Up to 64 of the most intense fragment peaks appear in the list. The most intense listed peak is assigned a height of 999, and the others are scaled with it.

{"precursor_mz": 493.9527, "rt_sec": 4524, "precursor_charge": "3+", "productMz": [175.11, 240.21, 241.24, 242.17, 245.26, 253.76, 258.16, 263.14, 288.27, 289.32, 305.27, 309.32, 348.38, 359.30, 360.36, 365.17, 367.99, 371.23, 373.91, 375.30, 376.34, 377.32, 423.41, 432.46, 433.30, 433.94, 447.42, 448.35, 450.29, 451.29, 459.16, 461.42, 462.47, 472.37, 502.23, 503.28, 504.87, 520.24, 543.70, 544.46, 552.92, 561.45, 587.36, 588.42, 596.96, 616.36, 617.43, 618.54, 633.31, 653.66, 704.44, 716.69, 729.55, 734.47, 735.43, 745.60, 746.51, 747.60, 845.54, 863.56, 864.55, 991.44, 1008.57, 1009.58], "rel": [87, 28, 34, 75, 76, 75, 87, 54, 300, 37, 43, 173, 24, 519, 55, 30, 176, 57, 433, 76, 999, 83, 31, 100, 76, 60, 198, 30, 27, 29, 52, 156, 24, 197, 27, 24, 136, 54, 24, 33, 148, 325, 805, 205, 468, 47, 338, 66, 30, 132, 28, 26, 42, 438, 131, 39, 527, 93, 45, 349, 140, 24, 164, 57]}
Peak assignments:
ion	m/z
y1	175.11
y2	288.27
b3++	309.32
a1	348.38
y3	359.30
y3 isotope	360.36
y6++	367.99
b4++	373.91
b1	376.34
b1 isotope	377.32
y7++	432.46
b5++	447.42
a2	461.42
y4	472.37
b6++	504.87
y9++	552.92
b7++	561.45
y5	587.36
y5 isotope	588.42
b8++	596.96
b3	617.43
b3 isotope	618.54
b9++	653.66
b4-NH3	729.55
y6	734.47
y6 isotope	735.43
b4	746.51
b4 isotope	747.60
y7-H2O	845.54
y7	863.56
y7 isotope	864.55
b6	1008.57
b6 isotope	1009.58
Match: (itraq8)-ALQEFDLALR - very strong
Modified residues: an iTRAQ 8-plex tag on the N-terminus; Elemental formula: C60[13C]7H110N17[15N]O19; Calculated mass: 1478.8400 Da; Error: -2.5 ppm; Share of listed intensity explained: 86%; Backbone bonds with an ion: 8 of 9; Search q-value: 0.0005; Protein match: Probable ATP-dependent RNA helicase DDX27 (Ddx27, B1H269); Protein positions: 633-642; Measured neutral mass: 1478.836 Da

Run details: Sampled organism(s): Rattus rattus. Recorded for this sample: material: INS-1E insulinoma cells; strain: INS-1E. The digest was prepared with trypsin. The instrument was LTQ Orbitrap Velos, and the fragmentation method was CID. Fragment tolerance: 0.5 m/z.